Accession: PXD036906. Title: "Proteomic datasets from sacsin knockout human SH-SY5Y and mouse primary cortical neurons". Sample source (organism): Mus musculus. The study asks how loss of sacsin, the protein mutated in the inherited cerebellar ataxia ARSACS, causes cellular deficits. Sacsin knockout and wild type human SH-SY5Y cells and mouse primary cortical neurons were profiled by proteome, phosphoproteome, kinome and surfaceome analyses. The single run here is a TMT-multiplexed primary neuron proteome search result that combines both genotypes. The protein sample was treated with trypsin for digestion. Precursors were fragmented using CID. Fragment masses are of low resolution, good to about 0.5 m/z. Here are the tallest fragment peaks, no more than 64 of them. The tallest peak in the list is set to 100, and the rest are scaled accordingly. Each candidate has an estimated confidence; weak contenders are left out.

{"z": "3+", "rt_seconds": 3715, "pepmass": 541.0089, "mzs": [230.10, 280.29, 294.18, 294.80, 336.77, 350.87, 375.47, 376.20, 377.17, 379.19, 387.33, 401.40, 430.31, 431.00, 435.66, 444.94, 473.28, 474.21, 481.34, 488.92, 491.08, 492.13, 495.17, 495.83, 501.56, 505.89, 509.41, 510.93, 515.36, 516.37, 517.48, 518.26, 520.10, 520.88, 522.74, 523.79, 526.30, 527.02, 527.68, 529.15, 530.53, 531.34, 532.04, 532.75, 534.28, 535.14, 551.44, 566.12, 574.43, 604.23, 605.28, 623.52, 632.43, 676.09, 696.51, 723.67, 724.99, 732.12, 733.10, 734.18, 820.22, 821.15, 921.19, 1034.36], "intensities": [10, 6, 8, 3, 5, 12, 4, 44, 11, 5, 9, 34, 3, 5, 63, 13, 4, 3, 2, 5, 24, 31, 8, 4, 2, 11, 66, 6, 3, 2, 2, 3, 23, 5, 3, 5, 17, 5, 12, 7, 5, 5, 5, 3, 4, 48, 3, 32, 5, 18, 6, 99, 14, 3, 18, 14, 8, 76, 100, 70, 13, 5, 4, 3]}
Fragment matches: {"376.20": "y1", "491.08": "y2", "604.23": "y3", "733.10": "y4", "820.22": "y5", "1034.36": "y7", "350.87": "b2++", "444.94": "b4++", "509.41": "b5++", "566.12": "b6++", "623.52": "b7++", "435.66": "b4-H2O++", "535.14": "precursor-H2O+++", "377.17": "y1 M+1", "605.28": "y3 M+1", "821.15": "y5 M+1"}
Likeliest peptide: [TMT6plex]-K[TMT6plex]LTSELDK[TMT6plex]
Assignment confidence: 99%
Modified residues: a TMT 6/10/11-plex tag on the N-terminus, a TMT 6/10/11-plex tag on K1 and a TMT 6/10/11-plex tag on K8
Formula: C64[13C]12H132N13[15N]3O21
Precursor error: -1.1 ppm
Intensity explained: 53%
Cleavages seen: 7 of 7
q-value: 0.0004
Protein match: Serine/threonine-protein kinase MRCK alpha (Cdc42bpa, Q3UU96)
Location: 778-785
Protein's organism: Mus musculus